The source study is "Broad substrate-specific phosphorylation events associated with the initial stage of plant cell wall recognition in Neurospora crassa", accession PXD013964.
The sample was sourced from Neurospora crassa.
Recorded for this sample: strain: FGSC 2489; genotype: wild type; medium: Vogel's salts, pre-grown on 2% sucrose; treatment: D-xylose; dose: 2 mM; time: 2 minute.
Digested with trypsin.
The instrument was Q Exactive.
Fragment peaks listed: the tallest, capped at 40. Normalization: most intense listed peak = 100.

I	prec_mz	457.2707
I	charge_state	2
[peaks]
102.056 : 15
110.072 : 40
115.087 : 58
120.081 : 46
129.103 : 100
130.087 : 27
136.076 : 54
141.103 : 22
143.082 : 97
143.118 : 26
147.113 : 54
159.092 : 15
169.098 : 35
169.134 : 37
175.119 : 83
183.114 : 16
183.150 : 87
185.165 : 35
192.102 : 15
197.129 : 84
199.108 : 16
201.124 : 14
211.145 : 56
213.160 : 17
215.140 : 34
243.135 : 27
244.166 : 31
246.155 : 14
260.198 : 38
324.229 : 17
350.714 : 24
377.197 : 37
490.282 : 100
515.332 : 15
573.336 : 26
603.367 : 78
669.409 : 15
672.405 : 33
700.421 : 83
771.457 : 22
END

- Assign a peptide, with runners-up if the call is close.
  1. AAAPLLMAR (confidence 99%)

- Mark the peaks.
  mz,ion
175.119,y1+
246.155,y2+
377.197,y3+
490.282,y4+
603.367,y5+
700.421,y6+
350.714,y6++
771.457,y7+
143.082,b2+
115.087,a2+
324.229,internal-PLL